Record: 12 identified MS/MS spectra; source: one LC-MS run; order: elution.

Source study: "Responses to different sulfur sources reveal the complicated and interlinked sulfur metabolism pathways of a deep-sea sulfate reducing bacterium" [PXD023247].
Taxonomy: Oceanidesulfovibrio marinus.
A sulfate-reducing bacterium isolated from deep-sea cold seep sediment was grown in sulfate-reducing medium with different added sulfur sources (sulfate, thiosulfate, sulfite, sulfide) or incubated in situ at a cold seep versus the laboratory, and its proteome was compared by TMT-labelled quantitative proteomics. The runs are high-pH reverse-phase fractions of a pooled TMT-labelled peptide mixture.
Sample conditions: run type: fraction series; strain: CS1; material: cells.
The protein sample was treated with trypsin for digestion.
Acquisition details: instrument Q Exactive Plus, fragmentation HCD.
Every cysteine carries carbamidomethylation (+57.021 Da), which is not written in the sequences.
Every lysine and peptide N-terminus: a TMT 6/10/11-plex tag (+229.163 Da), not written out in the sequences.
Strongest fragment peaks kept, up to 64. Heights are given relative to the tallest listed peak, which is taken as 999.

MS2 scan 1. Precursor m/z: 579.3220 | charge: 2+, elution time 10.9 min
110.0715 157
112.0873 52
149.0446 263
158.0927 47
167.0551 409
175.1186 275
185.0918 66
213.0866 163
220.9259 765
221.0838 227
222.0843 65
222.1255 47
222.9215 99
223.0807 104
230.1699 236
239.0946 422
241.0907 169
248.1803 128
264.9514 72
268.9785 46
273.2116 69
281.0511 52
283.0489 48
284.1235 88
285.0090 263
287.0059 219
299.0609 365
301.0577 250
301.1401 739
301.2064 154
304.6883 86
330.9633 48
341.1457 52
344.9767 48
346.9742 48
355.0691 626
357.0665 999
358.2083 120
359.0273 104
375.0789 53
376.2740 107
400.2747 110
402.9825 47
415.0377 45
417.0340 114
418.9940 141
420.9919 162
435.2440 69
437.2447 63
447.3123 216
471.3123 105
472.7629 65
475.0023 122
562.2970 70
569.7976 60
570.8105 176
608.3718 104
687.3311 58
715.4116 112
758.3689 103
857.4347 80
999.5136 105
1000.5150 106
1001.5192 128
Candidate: AVAHFNNR, 90%
Modifications: only the fixed ones
Fragment assignments: Imm-H 110.0715, Imm-R-NH3 112.0873, y1-NH3 158.0927, y1 175.1186, whole tag 230.1699, a1 273.2116, b1 301.2064, b4++ 304.6883, b2 400.2747, b6++ 435.2440, b3 471.3123, prec-NH3++ 570.8105, b4 608.3718, y5 687.3311, y6 758.3689, y7 857.4347

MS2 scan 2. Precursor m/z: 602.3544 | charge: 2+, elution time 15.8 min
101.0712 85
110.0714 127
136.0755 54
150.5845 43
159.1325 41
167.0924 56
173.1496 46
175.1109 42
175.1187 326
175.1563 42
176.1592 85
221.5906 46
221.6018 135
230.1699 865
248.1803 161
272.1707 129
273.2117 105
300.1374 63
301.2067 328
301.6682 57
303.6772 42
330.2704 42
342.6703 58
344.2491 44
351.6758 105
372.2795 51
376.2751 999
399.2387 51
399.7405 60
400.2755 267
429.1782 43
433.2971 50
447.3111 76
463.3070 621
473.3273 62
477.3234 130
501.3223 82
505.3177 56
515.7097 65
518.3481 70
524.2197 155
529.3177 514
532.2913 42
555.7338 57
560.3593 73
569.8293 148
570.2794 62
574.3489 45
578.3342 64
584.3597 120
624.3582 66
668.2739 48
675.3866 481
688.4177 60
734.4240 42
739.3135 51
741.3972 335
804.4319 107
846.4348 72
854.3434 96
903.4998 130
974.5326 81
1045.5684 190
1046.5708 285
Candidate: AVEPDSK, 99%
Modifications: only the fixed ones
Fragment assignments: whole tag 230.1699, a1 273.2117, b1 301.2067, a2 372.2795, y1 376.2751, b2 400.2755, y2 463.3070, a3 501.3223, b3 529.3177, y3 578.3342, y4 675.3866, b5 741.3972, y5 804.4319, y6 903.4998

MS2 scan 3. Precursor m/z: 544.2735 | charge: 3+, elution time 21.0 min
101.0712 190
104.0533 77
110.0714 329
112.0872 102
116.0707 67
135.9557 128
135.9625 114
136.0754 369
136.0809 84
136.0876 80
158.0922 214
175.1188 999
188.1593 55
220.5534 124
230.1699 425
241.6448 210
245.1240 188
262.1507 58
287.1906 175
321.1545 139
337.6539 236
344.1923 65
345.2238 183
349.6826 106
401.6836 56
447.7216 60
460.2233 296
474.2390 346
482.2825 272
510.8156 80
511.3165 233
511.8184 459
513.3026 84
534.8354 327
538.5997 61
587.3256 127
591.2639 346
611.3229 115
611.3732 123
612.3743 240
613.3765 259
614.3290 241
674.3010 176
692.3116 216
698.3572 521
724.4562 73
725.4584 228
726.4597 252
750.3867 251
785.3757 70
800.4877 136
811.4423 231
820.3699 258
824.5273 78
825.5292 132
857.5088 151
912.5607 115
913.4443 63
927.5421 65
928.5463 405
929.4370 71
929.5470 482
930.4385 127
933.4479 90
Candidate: DDMTQLSEHAVR, 99%
Modifications: only the fixed ones
Fragment assignments: Imm-Q 101.0712, Imm-M 104.0533, Imm-H 110.0714, Imm-R-NH3 112.0872, y1-NH3 158.0922, y1 175.1188, whole tag 230.1699, y4++ 241.6448, y3 345.2238, y6++ 349.6826, b2 460.2233, int. MTQL 474.2390, y4 482.2825, prec-NH3+++ 538.5997, b3 591.2639, y5 611.3229, b4-H2O 674.3010, b4 692.3116, y6 698.3572, y7 811.4423, b5 820.3699, b6 933.4479

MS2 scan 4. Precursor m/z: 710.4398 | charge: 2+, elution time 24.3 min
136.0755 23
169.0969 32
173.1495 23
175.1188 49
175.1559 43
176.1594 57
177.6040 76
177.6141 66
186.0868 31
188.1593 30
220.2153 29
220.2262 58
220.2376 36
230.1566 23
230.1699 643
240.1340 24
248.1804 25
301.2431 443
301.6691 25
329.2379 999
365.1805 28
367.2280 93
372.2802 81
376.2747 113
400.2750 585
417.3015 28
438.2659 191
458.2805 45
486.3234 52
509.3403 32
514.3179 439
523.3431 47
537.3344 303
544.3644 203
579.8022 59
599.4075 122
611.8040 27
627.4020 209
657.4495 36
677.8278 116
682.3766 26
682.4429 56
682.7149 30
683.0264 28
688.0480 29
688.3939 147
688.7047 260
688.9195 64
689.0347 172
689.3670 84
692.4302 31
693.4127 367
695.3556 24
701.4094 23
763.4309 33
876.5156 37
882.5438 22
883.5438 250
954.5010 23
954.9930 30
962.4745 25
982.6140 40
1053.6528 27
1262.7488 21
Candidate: HAVPEIPAK, 99%
Modifications: only the fixed ones
Fragment assignments: whole tag 230.1699, b1 367.2280, y1 376.2747, b2 438.2659, a3 509.3403, b3 537.3344, y3 544.3644, y4 657.4495, b5 763.4309, b6 876.5156, y6 883.5438, y7 982.6140, y8 1053.6528

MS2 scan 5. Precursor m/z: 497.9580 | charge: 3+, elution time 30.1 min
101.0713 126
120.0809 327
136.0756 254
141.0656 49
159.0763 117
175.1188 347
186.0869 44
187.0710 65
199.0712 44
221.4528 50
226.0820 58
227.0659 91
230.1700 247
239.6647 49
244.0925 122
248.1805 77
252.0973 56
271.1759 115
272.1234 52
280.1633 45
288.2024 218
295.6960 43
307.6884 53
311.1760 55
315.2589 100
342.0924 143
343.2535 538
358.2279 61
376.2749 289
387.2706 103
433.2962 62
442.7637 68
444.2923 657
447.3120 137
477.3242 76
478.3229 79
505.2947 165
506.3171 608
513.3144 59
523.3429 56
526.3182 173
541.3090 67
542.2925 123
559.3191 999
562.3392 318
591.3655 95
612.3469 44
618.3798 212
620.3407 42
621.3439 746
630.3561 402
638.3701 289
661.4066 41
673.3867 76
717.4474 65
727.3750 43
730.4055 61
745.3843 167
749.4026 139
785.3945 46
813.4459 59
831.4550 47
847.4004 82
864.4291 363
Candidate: APAGFGTVDAK, 90%
Modifications: only the fixed ones
Fragment assignments: Imm-F 120.0809, whole tag 230.1700, y1 376.2749, y2 447.3120, b4 526.3182, y3 562.3392, y4 661.4066, b5 673.3867, b6 730.4055, b7-H2O 813.4459, b7 831.4550

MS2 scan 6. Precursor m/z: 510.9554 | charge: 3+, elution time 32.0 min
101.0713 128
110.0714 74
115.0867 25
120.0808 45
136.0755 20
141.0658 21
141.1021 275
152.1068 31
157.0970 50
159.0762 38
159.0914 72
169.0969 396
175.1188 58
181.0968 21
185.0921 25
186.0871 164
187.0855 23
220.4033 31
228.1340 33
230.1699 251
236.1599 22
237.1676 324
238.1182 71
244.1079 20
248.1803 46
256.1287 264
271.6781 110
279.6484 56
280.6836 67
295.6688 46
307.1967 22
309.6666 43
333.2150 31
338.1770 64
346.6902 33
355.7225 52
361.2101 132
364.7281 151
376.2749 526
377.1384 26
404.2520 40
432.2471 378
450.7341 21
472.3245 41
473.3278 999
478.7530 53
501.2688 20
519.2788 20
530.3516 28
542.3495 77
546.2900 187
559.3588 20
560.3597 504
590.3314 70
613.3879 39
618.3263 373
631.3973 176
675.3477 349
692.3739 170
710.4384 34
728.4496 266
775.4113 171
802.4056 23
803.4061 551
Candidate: MAWGQPASPK, 99%
Modifications: only the fixed ones
Fragment assignments: Imm-Q 101.0713, int. AS-H2O 141.0658, int. PA-CO 141.1021, int. SP-CO 157.0970, int. AS 159.0762, Imm-W 159.0914, int. PA 169.0969, int. SP 185.0921, int. GQ 186.0871, whole tag 230.1699, y2++ 237.1676, int. PAS-H2O 238.1182, int. WG 244.1079, int. PAS 256.1287, y3-H2O++ 271.6781, y3++ 280.6836, y4-H2O++ 307.1967, a1 333.2150, y5-H2O++ 355.7225, b1 361.2101, y5++ 364.7281, y1 376.2749, a2 404.2520, b2 432.2471, y2 473.3278, y3-H2O 542.3495, y3 560.3597, a3 590.3314, y4-H2O 613.3879, b3 618.3263, y4 631.3973, b4 675.3477, y5-H2O 710.4384, y5 728.4496, a5 775.4113, b5 803.4061

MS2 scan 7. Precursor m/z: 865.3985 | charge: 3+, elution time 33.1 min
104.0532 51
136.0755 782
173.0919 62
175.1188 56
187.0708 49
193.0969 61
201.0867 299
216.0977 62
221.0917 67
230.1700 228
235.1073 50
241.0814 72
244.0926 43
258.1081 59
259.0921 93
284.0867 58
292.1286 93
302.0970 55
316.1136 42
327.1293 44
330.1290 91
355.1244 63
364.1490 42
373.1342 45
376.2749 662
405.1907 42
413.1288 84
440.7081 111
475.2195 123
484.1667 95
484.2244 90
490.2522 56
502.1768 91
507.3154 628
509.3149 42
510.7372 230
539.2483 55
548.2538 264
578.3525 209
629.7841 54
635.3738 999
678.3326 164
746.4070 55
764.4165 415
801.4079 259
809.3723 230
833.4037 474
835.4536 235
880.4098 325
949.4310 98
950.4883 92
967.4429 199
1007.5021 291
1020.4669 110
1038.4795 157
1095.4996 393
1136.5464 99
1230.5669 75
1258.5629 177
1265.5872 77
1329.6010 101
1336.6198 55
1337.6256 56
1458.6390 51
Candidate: MESTMASAGYAEEGDAEGAMK, 99%
Modifications: only the fixed ones
Fragment assignments: Imm-M 104.0532, Imm-Y 136.0755, int. AE-CO 173.0919, int. EG 187.0708, int. GY-CO 193.0969, int. AE 201.0867, int. SAG 216.0977, int. GY 221.0917, whole tag 230.1700, int. YA 235.1073, int. EE-H2O 241.0814, int. GDA 244.0926, int. AEG 258.1081, int. EE 259.0921, int. EGD-H2O 284.0867, int. AGY 292.1286, int. EGD 302.0970, int. EEG 316.1136, int. AEE 330.1290, int. YAE 364.1490, int. EGDA 373.1342, y1 376.2749, b2 490.2522, y2 507.3154, y3 578.3525, y4 635.3738, b4 678.3326, y5-H2O 746.4070, y5 764.4165, b5 809.3723, y6 835.4536, b6 880.4098, b7-H2O 949.4310, y7 950.4883, b7 967.4429, y8 1007.5021, b8-H2O 1020.4669, b8 1038.4795, b9 1095.4996, y9 1136.5464, a10 1230.5669, b10 1258.5629, y10 1265.5872, b11 1329.6010, y11 1336.6198, y11 M+1 1337.6256, b12 1458.6390

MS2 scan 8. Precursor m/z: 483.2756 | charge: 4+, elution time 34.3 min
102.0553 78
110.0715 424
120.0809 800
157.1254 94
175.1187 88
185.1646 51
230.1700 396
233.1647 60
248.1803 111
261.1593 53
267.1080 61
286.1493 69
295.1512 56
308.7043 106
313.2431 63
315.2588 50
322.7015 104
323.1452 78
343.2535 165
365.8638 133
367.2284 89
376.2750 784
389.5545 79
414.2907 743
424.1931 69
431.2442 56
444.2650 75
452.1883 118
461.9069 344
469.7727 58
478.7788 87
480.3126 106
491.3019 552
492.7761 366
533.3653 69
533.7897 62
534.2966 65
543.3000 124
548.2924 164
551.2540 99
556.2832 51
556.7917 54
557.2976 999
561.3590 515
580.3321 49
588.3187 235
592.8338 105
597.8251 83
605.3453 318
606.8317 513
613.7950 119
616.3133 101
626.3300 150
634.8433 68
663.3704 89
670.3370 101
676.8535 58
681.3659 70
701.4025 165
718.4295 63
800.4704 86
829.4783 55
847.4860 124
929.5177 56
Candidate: IAFTGGAHEVLNDK, 99%
Modifications: only the fixed ones
Fragment assignments: Imm-E 102.0553, Imm-H 110.0715, Imm-F 120.0809, whole tag 230.1700, int. HE 267.1080, a1 315.2588, int. GGAH 323.1452, b1 343.2535, y1 376.2750, b2 414.2907, y2 491.3019, b8++ 492.7761, a3 533.3653, y7-NH3++ 533.7897, y7-NH3++ M+1 534.2966, b9-H2O++ 548.2924, b9++ 557.2976, b3 561.3590, y3-NH3 588.3187, b10-H2O++ 597.8251, y3 605.3453, b10++ 606.8317, y10-NH3++ 626.3300, y10++ 634.8433, b11++ 663.3704, y11-NH3++ 676.8535, y4-NH3 701.4025, y4 718.4295, y5-NH3 800.4704, b7-H2O 829.4783, b7 847.4860, y6-NH3 929.5177

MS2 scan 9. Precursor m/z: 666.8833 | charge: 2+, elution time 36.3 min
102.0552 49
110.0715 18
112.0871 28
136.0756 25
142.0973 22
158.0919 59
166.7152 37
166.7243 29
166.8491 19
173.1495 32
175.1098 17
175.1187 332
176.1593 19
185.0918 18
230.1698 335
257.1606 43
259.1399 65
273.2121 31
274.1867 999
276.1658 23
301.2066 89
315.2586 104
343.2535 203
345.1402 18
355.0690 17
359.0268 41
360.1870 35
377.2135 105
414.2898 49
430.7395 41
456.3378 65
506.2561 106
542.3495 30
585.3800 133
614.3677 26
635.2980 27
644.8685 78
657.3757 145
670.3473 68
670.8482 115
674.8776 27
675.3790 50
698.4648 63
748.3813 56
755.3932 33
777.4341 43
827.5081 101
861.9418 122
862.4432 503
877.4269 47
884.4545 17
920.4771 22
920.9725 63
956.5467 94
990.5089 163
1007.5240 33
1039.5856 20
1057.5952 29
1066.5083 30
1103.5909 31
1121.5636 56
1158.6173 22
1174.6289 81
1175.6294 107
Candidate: ILEIEETTR, 99%
Modifications: only the fixed ones
Fragment assignments: Imm-E 102.0552, Imm-R-NH3 112.0871, y1-NH3 158.0919, y1 175.1187, whole tag 230.1698, y2-NH3 259.1399, y2 276.1658, a1 315.2586, b1 343.2535, y3-NH3 360.1870, y3 377.2135, b2 456.3378, y4 506.2561, b3 585.3800, y5 635.2980, b4 698.4648, y6 748.3813, b5 827.5081, y7 877.4269, b6 956.5467, y8 990.5089, b7-H2O 1039.5856, b7 1057.5952

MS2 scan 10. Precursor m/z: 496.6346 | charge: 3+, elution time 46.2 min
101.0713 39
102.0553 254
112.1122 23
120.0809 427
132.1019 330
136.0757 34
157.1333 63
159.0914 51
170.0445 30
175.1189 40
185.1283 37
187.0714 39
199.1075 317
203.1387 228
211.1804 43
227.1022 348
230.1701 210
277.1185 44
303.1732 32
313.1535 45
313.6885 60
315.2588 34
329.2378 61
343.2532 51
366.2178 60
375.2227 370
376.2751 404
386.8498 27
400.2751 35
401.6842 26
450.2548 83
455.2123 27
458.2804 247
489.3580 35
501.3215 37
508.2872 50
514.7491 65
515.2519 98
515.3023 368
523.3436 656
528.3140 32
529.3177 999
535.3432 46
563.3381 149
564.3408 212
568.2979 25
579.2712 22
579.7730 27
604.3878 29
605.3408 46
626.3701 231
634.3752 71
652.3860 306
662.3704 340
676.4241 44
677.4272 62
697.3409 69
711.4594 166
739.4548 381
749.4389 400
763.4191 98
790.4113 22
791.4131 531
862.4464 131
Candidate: IDAPLPEFK, 99%
Modifications: only the fixed ones
Fragment assignments: Imm-E 102.0553, Imm-F 120.0809, int. DA 187.0714, int. PE-CO 199.1075, int. PE 227.1022, whole tag 230.1701, int. EF 277.1185, a1 315.2588, b1 343.2532, y4-H2O++ 366.2178, y4++ 375.2227, y1 376.2751, b2 458.2804, a3 501.3215, y2 523.3436, b3 529.3177, b4 626.3701, y3-H2O 634.3752, y3 652.3860, a5 711.4594, b5 739.4548, y4 749.4389

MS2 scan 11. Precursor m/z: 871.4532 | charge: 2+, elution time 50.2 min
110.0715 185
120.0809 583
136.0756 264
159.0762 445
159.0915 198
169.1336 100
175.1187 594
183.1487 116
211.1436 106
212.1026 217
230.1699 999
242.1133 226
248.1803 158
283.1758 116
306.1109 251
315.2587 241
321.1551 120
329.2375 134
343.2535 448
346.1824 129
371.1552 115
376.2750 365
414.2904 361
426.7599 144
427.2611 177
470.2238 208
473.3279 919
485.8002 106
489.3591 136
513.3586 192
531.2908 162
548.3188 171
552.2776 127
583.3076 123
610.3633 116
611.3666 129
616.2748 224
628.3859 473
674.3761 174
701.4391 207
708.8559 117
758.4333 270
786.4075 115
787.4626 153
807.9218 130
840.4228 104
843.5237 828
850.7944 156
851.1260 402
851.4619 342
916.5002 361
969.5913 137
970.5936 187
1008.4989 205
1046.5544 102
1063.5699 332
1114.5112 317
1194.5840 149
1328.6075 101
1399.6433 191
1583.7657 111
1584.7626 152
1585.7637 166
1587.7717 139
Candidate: LAVDCGYWPLYR, 99%
Modifications: only the fixed ones
Fragment assignments: Imm-Y 136.0756, Imm-W 159.0915, y1 175.1187, whole tag 230.1699, a1 315.2587, y2-NH3 321.1551, b1 343.2535, b2 414.2904, b3 513.3586, y4-NH3 531.2908, y4 548.3188, b4 628.3859, b7 1008.4989, y8 1114.5112, b8 1194.5840, y10 1328.6075, y11 1399.6433

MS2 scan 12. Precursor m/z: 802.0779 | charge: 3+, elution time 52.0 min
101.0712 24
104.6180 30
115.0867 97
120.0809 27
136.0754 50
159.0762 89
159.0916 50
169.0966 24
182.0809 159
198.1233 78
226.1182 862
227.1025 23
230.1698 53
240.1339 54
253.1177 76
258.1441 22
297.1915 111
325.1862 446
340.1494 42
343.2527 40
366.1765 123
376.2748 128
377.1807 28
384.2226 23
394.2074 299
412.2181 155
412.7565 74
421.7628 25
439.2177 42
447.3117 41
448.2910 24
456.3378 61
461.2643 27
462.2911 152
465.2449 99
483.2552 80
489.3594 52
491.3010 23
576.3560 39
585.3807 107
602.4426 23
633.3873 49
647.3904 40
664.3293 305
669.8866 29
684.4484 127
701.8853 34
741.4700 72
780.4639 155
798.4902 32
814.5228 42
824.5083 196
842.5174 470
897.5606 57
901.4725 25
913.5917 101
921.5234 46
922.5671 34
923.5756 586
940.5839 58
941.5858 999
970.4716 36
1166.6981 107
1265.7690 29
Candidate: SVYDEFPEWTPGLYDK, 90%
Modifications: only the fixed ones
Fragment assignments: Imm-F 120.0809, Imm-Y 136.0754, Imm-W 159.0916, whole tag 230.1698, y1 376.2748, y6++ 461.2643, y2 491.3010, y6 921.5234, b6 970.4716